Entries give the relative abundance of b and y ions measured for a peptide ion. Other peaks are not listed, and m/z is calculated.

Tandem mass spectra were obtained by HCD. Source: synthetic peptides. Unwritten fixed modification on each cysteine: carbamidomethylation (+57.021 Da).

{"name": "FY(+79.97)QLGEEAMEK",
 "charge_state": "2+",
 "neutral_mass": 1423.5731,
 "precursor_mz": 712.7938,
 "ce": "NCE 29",
 "peaks": {"147.113": [10.0, "y1+"], "276.155": [12.0, "y2+"], "391.105": [76.0, "b2+"], "407.196": [16.0, "y3+"], "478.233": [18.0, "y4+"], "519.164": [81.0, "b3+"], "607.276": [15.0, "y5+"], "632.248": [10.0, "b4+"], "689.269": [2.0, "b5+"], "736.318": [10.0, "y6+"], "793.340": [100.0, "y7+"], "818.312": [2.0, "b6+"], "906.424": [57.0, "y8+"], "947.355": [2.0, "b7+"], "1034.482": [34.0, "y9+"], "1277.512": [13.0, "y10+"]}}

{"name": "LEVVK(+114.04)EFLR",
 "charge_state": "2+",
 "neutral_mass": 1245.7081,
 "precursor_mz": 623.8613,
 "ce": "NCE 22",
 "peaks": {"175.119": [23.0, "y1+"], "243.134": [66.0, "b2+"], "288.203": [15.0, "y2+"], "342.202": [40.0, "b3+"], "403.730": [2.0, "y5++"], "435.271": [14.0, "y3+"], "441.271": [20.0, "b4+"], "453.264": [13.0, "y6++"], "502.798": [100.0, "y7++"], "564.314": [34.0, "y4+"], "567.319": [20.0, "y8++"], "683.409": [19.0, "b5+"], "806.452": [62.0, "y5+"], "812.451": [9.0, "b6+"], "905.520": [57.0, "y6+"], "959.520": [12.0, "b7+"], "1004.589": [62.0, "y7+"], "1072.604": [23.0, "b8+"], "1133.631": [4.0, "y8+"]}}

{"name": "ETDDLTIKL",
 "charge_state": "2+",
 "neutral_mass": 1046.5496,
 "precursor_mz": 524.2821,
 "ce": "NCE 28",
 "peaks": {"132.102": [23.0, "y1+"], "231.098": [8.0, "b2+"], "260.197": [100.0, "y2+"], "373.281": [24.0, "y3+"], "459.761": [3.0, "y8++"], "461.151": [2.0, "b4+"], "474.329": [69.0, "y4+"], "574.235": [1.0, "b5+"], "587.413": [30.0, "y5+"], "675.283": [3.0, "b6+"], "702.440": [23.0, "y6+"], "817.467": [49.0, "y7+"], "916.462": [1.0, "b8+"], "918.514": [10.0, "y8+"]}}

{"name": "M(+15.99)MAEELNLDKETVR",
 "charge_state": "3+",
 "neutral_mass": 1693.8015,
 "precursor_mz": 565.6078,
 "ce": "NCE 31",
 "peaks": {"175.119": [17.0, "y1+"], "274.187": [2.0, "y2+"], "279.083": [18.0, "b2+"], "316.690": [4.0, "y5++"], "350.120": [9.0, "b3+"], "374.203": [4.0, "y6++"], "375.235": [12.0, "y3+"], "430.745": [6.0, "y7++"], "487.767": [17.0, "y8++"], "504.278": [26.0, "y4+"], "608.205": [3.0, "b5+"], "608.830": [23.0, "y10++"], "632.373": [25.0, "y5+"], "673.352": [34.0, "y11++"], "708.870": [100.0, "y12++"], "747.400": [37.0, "y6+"], "774.390": [23.0, "y13++"], "860.484": [19.0, "y7+"], "974.527": [27.0, "y8+"], "1087.611": [8.0, "y9+"]}}

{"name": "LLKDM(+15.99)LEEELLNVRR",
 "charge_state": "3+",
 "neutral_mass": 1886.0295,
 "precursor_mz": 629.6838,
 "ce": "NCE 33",
 "peaks": {"175.119": [24.7, "y1+"], "227.175": [24.7, "b2+"], "329.211": [2.6, "y5++"], "385.753": [14.3, "y6++"], "450.275": [11.7, "y7++"], "470.297": [6.5, "b4+"], "514.796": [18.2, "y8++"], "544.331": [3.9, "y4+"], "559.276": [1.3, "b9++"], "579.317": [15.6, "y9++"], "617.333": [2.6, "b5+"], "635.859": [24.7, "y10++"], "657.415": [2.6, "y5+"], "709.377": [37.6, "y11++"], "730.417": [1.3, "b6+"], "766.891": [100.0, "y12++"], "770.500": [3.9, "y6+"], "830.938": [96.1, "y13++"], "887.480": [14.3, "y14++"], "1028.585": [3.9, "y8+"], "1117.545": [2.6, "b9+"], "1157.627": [1.3, "y9+"]}}

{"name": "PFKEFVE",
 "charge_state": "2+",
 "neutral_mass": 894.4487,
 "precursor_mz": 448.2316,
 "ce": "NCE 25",
 "peaks": {"148.060": [100.0, "y1+"], "245.128": [18.0, "b2+"], "247.129": [26.0, "y2+"], "325.171": [9.0, "b5++"], "373.223": [14.0, "b3+"], "374.705": [69.0, "b6++"], "502.266": [17.0, "b4+"], "523.240": [3.0, "y4+"], "649.334": [34.0, "b5+"], "651.335": [63.0, "y5+"], "748.403": [66.0, "b6+"], "798.403": [87.0, "y6+"]}}

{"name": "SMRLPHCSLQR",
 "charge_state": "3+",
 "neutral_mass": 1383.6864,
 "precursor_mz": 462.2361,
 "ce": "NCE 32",
 "peaks": {"175.119": [87.0, "y1+"], "219.080": [4.3, "b2+"], "244.636": [2.9, "b4++"], "293.163": [11.6, "b5++"], "303.178": [8.7, "y2+"], "332.166": [8.7, "y5++"], "361.692": [36.2, "b6++"], "375.181": [23.2, "b3+"], "400.695": [10.1, "y6++"], "416.262": [14.5, "y3+"], "441.707": [8.7, "b7++"], "449.222": [7.2, "y7++"], "488.265": [49.3, "b4+"], "503.294": [65.2, "y4+"], "505.764": [4.3, "y8++"], "583.814": [11.6, "y9++"], "585.318": [11.6, "b5+"], "605.795": [7.2, "b10++"], "649.334": [17.4, "y10++"], "663.324": [100.0, "y5+"], "722.377": [21.7, "b6+"], "800.383": [11.6, "y6+"], "897.436": [4.3, "y7+"]}}

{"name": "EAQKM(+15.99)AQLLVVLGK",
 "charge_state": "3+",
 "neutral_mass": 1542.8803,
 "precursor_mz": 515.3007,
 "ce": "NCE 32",
 "peaks": {"147.113": [12.0, "y1+"], "201.087": [5.0, "b2+"], "204.134": [51.0, "y2+"], "258.181": [2.0, "y5++"], "314.723": [3.0, "y6++"], "317.218": [70.0, "y3+"], "402.189": [5.0, "b7++"], "416.287": [59.0, "y4+"], "457.241": [2.0, "b4+"], "458.731": [5.0, "b8++"], "515.355": [100.0, "y5+"], "604.276": [3.0, "b5+"], "608.378": [9.0, "y11++"], "628.439": [72.0, "y6+"], "672.408": [3.0, "y12++"], "675.313": [6.0, "b6+"], "707.926": [3.0, "y13++"], "741.523": [42.0, "y7+"], "803.372": [11.0, "b7+"], "869.582": [4.0, "y8+"], "916.456": [6.0, "b8+"], "940.619": [3.0, "y9+"], "1087.654": [2.0, "y10+"]}}

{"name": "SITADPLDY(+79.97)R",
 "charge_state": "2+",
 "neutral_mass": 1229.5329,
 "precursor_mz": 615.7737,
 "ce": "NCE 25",
 "peaks": {"175.119": [13.0, "y1+"], "201.123": [33.0, "b2+"], "302.171": [15.0, "b3+"], "372.160": [15.0, "y5++"], "373.208": [3.0, "b4+"], "418.149": [14.0, "y2+"], "429.673": [12.0, "y6++"], "488.235": [9.0, "b5+"], "515.716": [28.0, "y8++"], "533.176": [6.0, "y3+"], "572.258": [5.0, "y9++"], "646.260": [6.0, "y4+"], "743.312": [100.0, "y5+"], "858.339": [36.0, "y6+"], "929.376": [25.0, "y7+"], "1030.424": [54.0, "y8+"]}}

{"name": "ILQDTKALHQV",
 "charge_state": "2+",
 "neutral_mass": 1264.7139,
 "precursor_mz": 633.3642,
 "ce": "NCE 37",
 "peaks": {"118.086": [6.0, "y1+"], "227.175": [52.0, "b2+"], "246.145": [39.0, "y2+"], "348.214": [1.0, "y6++"], "355.234": [10.0, "b3+"], "383.204": [100.0, "y3+"], "398.737": [4.0, "y7++"], "456.251": [3.0, "y8++"], "470.261": [6.0, "b4+"], "496.288": [19.0, "y4+"], "520.280": [12.0, "y9++"], "567.325": [32.0, "y5+"], "571.309": [3.0, "b5+"], "576.822": [15.0, "y10++"], "695.420": [18.0, "y6+"], "770.441": [19.0, "b7+"], "796.468": [33.0, "y7+"], "883.525": [7.0, "b8+"], "911.495": [40.0, "y8+"], "1020.584": [12.0, "b9+"], "1039.553": [22.0, "y9+"], "1152.637": [7.0, "y10+"]}}

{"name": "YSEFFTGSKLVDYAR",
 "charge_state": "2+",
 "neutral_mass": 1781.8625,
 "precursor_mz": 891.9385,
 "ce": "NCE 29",
 "peaks": {"175.119": [21.0, "y1+"], "246.156": [4.0, "y2+"], "251.103": [17.0, "b2+"], "380.145": [38.0, "b3+"], "409.219": [78.0, "y3+"], "524.246": [25.0, "y4+"], "527.214": [20.0, "b4+"], "555.301": [16.0, "y10++"], "623.315": [20.0, "y5+"], "628.835": [30.0, "y11++"], "674.282": [3.0, "b5+"], "702.370": [47.0, "y12++"], "736.399": [26.0, "y6+"], "766.891": [32.0, "y13++"], "810.407": [25.0, "y14++"], "864.494": [20.0, "y7+"], "951.526": [20.0, "y8+"], "1008.547": [80.0, "y9+"], "1109.595": [100.0, "y10+"], "1160.562": [9.0, "b10+"], "1256.663": [56.0, "y11+"], "1259.631": [5.0, "b11+"], "1374.658": [21.0, "b12+"], "1403.732": [13.0, "y12+"]}}

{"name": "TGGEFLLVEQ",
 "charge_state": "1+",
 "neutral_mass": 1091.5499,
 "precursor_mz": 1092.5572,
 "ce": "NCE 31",
 "peaks": {"147.076": [18.1, "y1+"], "216.098": [12.0, "b3+"], "276.119": [16.9, "y2+"], "345.140": [48.2, "b4+"], "492.209": [55.4, "b5+"], "605.293": [100.0, "b6+"], "718.377": [56.6, "b7+"], "817.445": [13.3, "b8+"]}}

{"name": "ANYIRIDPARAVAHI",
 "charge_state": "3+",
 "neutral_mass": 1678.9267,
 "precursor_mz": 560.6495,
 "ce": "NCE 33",
 "peaks": {"132.102": [7.0, "y1+"], "186.087": [5.0, "b2+"], "269.161": [12.0, "y2+"], "340.198": [3.0, "y3+"], "349.151": [3.0, "b3+"], "417.751": [97.0, "y8++"], "510.303": [1.0, "y5+"], "585.823": [3.0, "b10++"], "609.857": [1.0, "y11++"], "621.341": [3.0, "b11++"], "666.405": [2.0, "y6+"], "670.875": [16.0, "b12++"], "706.394": [100.0, "b13++"], "747.931": [5.0, "y13++"], "774.923": [33.0, "b14++"], "804.952": [3.0, "y14++"], "834.494": [2.0, "y8+"], "846.447": [82.0, "b7+"]}}